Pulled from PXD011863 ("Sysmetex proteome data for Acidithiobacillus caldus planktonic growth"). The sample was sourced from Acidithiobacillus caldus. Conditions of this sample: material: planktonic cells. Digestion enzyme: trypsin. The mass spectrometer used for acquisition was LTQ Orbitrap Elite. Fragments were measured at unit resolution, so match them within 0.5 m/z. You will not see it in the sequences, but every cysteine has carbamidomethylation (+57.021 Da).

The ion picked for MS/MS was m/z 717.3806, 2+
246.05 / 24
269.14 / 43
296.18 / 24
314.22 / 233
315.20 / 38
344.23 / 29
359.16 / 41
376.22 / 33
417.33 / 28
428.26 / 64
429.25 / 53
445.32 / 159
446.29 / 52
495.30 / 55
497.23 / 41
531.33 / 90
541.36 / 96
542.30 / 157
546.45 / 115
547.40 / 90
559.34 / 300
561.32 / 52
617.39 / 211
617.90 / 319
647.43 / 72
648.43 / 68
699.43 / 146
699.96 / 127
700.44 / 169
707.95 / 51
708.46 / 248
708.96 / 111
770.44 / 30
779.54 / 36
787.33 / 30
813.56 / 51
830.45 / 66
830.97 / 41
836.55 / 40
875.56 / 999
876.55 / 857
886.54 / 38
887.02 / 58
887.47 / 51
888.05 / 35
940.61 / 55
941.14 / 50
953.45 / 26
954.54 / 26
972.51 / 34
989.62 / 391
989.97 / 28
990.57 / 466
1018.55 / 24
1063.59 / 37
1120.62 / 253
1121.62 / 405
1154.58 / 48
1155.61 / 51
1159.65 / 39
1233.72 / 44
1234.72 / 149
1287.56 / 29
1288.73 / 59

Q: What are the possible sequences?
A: SLIMNPMTTGLQK (confidence 99%)

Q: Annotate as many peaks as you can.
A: {"296.18": "b3-H2O", "314.22": "b3", "417.33": "a4", "445.32": "b4 or y4", "495.30": "y9²⁺", "531.33": "a5", "541.36": "b5-H2O", "542.30": "b5-NH3", "546.45": "y5", "559.34": "b5", "617.39": "y11²⁺", "647.43": "y6", "708.46": "precursor-H2O²⁺", "770.44": "b7-NH3", "787.33": "b7", "875.56": "y8", "989.62": "y9", "1018.55": "a10", "1120.62": "y10", "1159.65": "b11", "1233.72": "y11", "1287.56": "b12"}

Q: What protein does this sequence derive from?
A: Thiosulfate oxidation carrier complex protein SoxZ (BAE27_09470, A0A1E7YLQ0), residues 25 to 37; the same sequence is also encoded elsewhere (other genes: 2).

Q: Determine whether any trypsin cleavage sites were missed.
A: No missed cleavages.

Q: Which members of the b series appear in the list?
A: b3, b5, b7, b11 and b12.

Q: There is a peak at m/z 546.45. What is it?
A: m/z 546.45 represents y5, namely the last 5 residues (TGLQK), charge 1+.